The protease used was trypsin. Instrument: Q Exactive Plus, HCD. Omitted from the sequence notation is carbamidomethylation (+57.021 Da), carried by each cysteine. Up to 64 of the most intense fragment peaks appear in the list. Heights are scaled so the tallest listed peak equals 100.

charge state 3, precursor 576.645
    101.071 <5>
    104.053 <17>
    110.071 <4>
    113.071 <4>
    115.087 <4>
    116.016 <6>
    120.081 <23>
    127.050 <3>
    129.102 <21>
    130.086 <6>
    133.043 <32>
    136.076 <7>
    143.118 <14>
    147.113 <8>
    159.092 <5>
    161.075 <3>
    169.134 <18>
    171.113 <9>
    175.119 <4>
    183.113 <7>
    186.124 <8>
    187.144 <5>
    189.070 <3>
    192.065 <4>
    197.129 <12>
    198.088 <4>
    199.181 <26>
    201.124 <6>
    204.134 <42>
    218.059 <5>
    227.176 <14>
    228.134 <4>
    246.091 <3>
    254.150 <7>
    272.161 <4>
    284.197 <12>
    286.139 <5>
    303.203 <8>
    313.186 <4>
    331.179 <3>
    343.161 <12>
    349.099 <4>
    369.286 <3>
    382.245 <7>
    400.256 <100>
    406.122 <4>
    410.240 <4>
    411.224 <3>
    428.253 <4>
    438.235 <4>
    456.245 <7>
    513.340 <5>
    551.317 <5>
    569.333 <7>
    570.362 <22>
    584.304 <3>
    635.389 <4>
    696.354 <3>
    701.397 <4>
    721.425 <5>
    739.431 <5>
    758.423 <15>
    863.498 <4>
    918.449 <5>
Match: ILGLGDLGACGMGIPVGK, 0.99
Chemical formula: C75H130N20O22S2
Calculated mass: 1726.9110 Da
Share of listed intensity explained: 77%
Cleavages seen: 13 of 17
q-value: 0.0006
Order not fixed by the main ion series: L4-D6, L7-G8
Fragment assignments: 104.05 -> imm(M) | 129.10 -> y1-H2O | 130.09 -> y1-NH3 | 133.04 -> imm(C(cam)) | 143.12 -> int LG-CO | 147.11 -> y1 | 161.08 -> int GM-CO | 169.13 -> int PV-CO | 171.11 -> int LG | 186.12 -> y2-H2O | 189.07 -> int GM | 197.13 -> int PV | 199.18 -> a2 | 204.13 -> y2 | 218.06 -> int CG | 227.18 -> b2 | 228.13 -> int GLG | 246.09 -> int GMG | 254.15 -> int PVG | 284.20 -> b3 | 286.14 -> int LGD | 303.20 -> y3 | 343.16 -> int GLGD | 349.10 -> int CGM | 382.25 -> y4-H2O | 400.26 -> y4 | 406.12 -> int CGMG | 513.34 -> y5 | 551.32 -> b6-H2O | 569.33 -> b6 | 570.36 -> y6 | 701.40 -> y7 | 721.43 -> b8-H2O | 739.43 -> b8 | 758.42 -> y8 | 918.45 -> y9